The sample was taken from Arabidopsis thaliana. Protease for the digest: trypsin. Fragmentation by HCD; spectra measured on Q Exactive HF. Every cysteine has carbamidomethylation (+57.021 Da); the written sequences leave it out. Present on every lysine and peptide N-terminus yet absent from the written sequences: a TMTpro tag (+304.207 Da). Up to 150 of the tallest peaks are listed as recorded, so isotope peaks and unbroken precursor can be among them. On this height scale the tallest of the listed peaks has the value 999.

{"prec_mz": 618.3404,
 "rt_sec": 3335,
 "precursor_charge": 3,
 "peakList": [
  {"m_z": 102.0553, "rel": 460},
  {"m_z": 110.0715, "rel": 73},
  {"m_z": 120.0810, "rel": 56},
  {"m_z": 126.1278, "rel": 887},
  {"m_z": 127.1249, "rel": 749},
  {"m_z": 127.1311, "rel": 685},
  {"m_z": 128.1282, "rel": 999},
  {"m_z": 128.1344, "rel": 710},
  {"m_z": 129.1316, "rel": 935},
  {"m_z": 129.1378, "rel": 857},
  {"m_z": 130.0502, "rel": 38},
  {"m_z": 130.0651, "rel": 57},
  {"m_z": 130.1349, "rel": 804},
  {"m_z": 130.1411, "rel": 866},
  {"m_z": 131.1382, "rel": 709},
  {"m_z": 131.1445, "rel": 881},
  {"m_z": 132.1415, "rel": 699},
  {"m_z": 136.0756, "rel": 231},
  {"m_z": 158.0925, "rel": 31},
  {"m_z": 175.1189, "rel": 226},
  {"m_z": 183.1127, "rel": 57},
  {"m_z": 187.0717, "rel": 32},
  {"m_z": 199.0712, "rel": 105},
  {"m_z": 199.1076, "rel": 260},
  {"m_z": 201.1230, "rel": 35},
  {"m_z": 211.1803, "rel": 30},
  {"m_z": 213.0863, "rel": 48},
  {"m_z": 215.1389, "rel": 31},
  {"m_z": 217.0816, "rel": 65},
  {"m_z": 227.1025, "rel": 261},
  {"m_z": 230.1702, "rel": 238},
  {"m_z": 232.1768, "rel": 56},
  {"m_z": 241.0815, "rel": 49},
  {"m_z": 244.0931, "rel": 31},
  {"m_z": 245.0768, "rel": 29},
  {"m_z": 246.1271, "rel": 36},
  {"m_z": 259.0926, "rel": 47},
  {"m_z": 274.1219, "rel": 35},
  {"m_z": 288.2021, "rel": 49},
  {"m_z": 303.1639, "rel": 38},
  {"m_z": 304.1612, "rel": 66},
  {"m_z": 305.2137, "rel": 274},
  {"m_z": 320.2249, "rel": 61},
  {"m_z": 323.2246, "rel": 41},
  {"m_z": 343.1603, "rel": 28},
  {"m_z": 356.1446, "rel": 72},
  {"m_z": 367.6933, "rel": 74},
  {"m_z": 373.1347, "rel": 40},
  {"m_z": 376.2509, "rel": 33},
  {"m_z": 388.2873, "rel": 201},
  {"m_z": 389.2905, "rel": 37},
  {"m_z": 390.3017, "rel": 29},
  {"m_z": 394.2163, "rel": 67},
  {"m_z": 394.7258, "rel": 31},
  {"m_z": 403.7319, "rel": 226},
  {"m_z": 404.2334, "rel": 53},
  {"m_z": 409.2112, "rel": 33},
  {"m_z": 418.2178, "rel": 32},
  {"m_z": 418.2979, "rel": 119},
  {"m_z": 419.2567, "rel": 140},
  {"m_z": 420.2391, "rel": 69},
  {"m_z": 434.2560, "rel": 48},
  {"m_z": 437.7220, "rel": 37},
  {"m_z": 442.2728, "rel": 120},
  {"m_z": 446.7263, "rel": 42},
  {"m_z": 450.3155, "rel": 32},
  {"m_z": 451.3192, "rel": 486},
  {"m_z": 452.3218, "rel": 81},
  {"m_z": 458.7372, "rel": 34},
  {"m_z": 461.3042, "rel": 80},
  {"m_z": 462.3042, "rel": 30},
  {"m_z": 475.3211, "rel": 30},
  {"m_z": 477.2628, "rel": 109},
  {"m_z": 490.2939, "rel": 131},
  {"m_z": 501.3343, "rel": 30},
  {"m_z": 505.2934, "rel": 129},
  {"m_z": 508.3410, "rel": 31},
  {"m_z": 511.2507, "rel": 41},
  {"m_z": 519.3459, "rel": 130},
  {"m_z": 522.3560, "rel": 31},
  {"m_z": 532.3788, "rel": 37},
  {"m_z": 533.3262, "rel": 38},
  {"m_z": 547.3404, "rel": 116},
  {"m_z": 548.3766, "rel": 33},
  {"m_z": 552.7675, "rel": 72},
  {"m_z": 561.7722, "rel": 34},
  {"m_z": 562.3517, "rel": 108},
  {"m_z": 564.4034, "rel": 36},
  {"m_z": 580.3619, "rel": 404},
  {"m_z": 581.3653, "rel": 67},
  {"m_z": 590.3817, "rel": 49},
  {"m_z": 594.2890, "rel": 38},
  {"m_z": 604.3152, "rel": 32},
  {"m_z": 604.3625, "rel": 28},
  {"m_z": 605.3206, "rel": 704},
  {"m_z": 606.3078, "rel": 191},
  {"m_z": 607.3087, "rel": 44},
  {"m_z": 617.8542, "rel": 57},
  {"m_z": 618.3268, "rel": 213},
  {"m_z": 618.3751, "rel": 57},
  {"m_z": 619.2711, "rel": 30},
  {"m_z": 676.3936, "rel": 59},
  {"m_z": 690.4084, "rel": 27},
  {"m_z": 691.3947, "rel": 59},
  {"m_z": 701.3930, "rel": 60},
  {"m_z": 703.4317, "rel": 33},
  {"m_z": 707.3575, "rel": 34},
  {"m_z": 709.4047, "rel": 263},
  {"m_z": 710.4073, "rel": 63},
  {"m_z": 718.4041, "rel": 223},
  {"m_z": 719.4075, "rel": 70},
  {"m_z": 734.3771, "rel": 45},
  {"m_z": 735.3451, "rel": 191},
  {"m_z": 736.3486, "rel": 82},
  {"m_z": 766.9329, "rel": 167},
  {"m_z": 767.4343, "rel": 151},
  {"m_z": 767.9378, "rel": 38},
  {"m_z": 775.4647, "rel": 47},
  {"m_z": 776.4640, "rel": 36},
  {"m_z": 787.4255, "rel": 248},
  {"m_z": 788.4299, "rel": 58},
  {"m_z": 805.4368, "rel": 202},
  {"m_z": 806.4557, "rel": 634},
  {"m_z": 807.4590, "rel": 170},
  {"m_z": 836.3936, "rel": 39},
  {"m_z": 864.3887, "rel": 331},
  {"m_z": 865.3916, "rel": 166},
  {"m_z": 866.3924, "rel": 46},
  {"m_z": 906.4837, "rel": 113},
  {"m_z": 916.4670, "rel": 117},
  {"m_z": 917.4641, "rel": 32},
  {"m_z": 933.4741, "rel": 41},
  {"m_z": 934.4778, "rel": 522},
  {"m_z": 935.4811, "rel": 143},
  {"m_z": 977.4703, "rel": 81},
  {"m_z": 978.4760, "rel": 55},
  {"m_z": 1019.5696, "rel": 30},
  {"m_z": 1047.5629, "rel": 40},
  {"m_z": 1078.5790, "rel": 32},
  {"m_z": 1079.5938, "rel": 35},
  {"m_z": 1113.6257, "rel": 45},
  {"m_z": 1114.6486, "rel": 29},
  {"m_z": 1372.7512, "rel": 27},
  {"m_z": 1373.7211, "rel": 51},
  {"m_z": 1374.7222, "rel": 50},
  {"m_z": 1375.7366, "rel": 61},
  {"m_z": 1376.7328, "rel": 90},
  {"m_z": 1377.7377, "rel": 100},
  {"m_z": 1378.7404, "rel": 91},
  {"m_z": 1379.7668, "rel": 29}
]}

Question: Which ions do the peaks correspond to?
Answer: 128.1282 reporter, 129.1316 reporter, 126.1278 reporter, 131.1445 reporter, 130.1411 reporter, 129.1378 reporter, 130.1349 reporter, 127.1249 reporter, 128.1344 reporter, 131.1382 reporter, 605.3206 b3, 132.1415 reporter, 127.1311 reporter, 806.4557 y4, 934.4778 b6, 451.3192 y1, 102.0553 imm(E), 580.3619 y2, 305.2137 tag ion, 709.4047 y3, 787.4255 b5-H2O, 403.7319 y4++, 718.4041 b4, 805.4368 b5, 807.4590 y4 iso1, 935.4811 b6 iso1, 419.2567 b1, 490.2939 b2, 916.4670 b6-H2O, 906.4837 a6, 562.3517 y2-H2O, 452.3218 y1 iso1, 356.1446 internal PEE, 719.4075 b4 iso1, 581.3653 y2 iso1, 710.4073 y3 iso1, 691.3947 y3-H2O, 788.4299 b5-H2O iso1, 404.2334 y4++ iso1, 1047.5629 b7, 917.4641 b6-H2O iso1, 394.7258 y4-H2O++, 1019.5696 a7, 690.4084 a4

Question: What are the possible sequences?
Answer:
  NADLSEIPEEK (prob. 0.99)

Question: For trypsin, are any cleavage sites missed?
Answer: The peptide contains none.

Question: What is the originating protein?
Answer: tRNA (guanine(37)-N(1))-methyltransferase 1 (At3g56120, Q93YU6), residues 63 to 73 (not unique: other genes encoding it, 2).

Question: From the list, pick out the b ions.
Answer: b1, b2, b3, b4, b5, b6 and b7.

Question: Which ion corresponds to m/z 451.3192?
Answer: What appears at m/z 451.3192 is y1, namely the last residue (K), charge 1+.